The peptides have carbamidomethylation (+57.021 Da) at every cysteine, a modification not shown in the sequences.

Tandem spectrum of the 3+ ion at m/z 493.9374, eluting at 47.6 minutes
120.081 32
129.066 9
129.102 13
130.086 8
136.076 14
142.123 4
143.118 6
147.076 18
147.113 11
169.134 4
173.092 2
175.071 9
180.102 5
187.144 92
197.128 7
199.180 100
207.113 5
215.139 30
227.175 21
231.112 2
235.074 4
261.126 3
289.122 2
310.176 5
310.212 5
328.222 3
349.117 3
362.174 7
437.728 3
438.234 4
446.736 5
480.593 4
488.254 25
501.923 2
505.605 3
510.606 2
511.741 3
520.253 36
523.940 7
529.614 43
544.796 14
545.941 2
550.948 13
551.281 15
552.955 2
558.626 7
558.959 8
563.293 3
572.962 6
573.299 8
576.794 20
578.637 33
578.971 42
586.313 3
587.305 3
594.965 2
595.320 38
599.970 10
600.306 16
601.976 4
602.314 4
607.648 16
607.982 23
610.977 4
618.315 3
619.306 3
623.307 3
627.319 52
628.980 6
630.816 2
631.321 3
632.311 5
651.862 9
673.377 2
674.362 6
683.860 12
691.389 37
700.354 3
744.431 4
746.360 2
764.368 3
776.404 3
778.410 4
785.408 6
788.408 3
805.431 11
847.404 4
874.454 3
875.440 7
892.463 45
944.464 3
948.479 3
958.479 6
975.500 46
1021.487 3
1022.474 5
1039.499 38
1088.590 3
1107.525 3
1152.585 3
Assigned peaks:
147.113,y1 +K
310.176,y2 +Y
438.234,y3 +Q
691.389,y5 +PR
805.431,y6 +N
892.463,y7 +S
446.736,y7²⁺
1039.499,y8 +M[Oxidation]
520.253,y8²⁺
1152.585,y9 +I
576.794,y9²⁺
627.319,y10²⁺ +T
683.860,y11²⁺ +I
227.175,b2 +II
328.222,b3 +T
129.102,y1-H2O
130.086,y1-NH3
147.076,y2-NH3²⁺
674.362,y5-NH3
788.408,y6-NH3
874.454,y7-H2O
875.440,y7-NH3
437.728,y7-H2O²⁺
975.500,y8-CH4SO
1021.487,y8-H2O
1022.474,y8-NH3
488.254,y8-CH4SO²⁺
511.741,y8-NH3²⁺
1088.590,y9-CH4SO
544.796,y9-CH4SO²⁺
595.320,y10-CH4SO²⁺
618.315,y10-H2O²⁺
651.862,y11-CH4SO²⁺
310.212,b3-H2O
199.180,a2
187.144,internal IT-CO
197.128,internal IT-H2O
215.139,internal IT
235.074,internal M[Oxidation]S
261.126,internal IM[Oxidation]
349.117,internal M[Oxidation]SN
362.174,internal TIM[Oxidation]
136.076,immonium Y
Possible peptides: {"IITIM[Oxidation]SNPRQYK": "99%"}
Calculated mass: 1478.7915 Da | Precursor mass error: -0.8 ppm | Cleavages seen: 10 of 11 | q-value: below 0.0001 | Precursor neutral mass: 1478.790 Da

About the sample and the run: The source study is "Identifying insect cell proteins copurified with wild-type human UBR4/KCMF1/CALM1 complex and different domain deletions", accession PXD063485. This one is from Trichoplusia ni. The sample: strain: High Five cells; material: purified recombinant human UBR4/KCMF1/CALM1 complex with copurified insect proteins; extract: HisTrap affinity and size-exclusion purification. The proteins underwent trypsin digestion. Note that the data were acquired on Orbitrap Exploris 480 with HCD fragmentation.